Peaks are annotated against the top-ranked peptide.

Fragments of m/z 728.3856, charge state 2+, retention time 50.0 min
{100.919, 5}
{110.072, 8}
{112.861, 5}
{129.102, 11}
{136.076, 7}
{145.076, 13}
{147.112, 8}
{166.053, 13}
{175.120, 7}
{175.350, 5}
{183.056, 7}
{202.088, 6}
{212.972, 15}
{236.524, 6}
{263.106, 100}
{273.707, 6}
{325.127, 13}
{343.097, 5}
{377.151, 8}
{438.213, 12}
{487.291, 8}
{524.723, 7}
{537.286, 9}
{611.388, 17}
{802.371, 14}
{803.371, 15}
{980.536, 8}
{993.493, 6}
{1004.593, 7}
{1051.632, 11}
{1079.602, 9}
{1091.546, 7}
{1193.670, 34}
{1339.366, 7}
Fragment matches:
m/z 166.05: y1
m/z 263.11: y2
m/z 377.15: y3
m/z 611.39: b5
m/z 980.54: b9
m/z 1079.60: b10
m/z 1193.67: b11
m/z 1051.63: a10
Likeliest peptide: IRDLLPANSVNPM[Oxidation]
ID confidence: 80%
Neutral mass: 1454.757 Da

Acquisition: Origin (species): Bos taurus. The sample: strain: German Holstein; material: kidney cortex and medulla; medium: total mixed ration, 15% crude protein. Digestion enzyme: trypsin. Which instrument? Q Exactive HF.